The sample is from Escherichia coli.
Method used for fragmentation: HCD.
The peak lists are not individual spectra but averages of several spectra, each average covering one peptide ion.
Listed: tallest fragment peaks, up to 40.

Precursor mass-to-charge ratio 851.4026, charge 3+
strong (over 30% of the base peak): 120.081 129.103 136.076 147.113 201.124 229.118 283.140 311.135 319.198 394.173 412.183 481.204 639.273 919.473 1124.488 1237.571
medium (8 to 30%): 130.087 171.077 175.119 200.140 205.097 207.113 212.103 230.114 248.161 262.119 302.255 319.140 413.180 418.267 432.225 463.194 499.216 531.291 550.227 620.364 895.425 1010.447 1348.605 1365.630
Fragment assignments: 147.113 is y1 | 248.161 is y2 | 319.198 is y3 | 418.267 is y4 | 620.364 is y6 | 895.425 is y8 | 1010.447 is y9 | 1124.488 is y10 | 1237.571 is y11 | 1365.630 is y12 | 311.135 is b4 | 412.183 is b5 | 499.216 is b6 | 129.103 is y1-H2O | 130.087 is y1-NH3 | 201.124 is y4-NH3^2 | 1348.605 is y12-NH3 | 394.173 is b5-H2O | 481.204 is b6-H2O | 639.273 is b8-H2O | 212.103 is a3 | 283.140 is a4 | 205.097 is GF internal | 230.114 is GAT internal | 262.119 is FN internal | 319.140 is GFN internal | 432.225 is GFNI internal | 120.081 is imm F | 413.180 is b5 iso1
Candidate sequences:
1. Q[Gln->pyro-Glu]AGATSSAVGFNIQLNDC[Carbamidomethyl]DTTVATK: 99%
Elemental formula: C106H170N30O41S | Calculated mass: 2551.1860 Da | Matched intensity: 78% | Backbone bonds with an ion: 13 of 24 | Order taken from the database: Q1-A4, S7-I13, C18-D19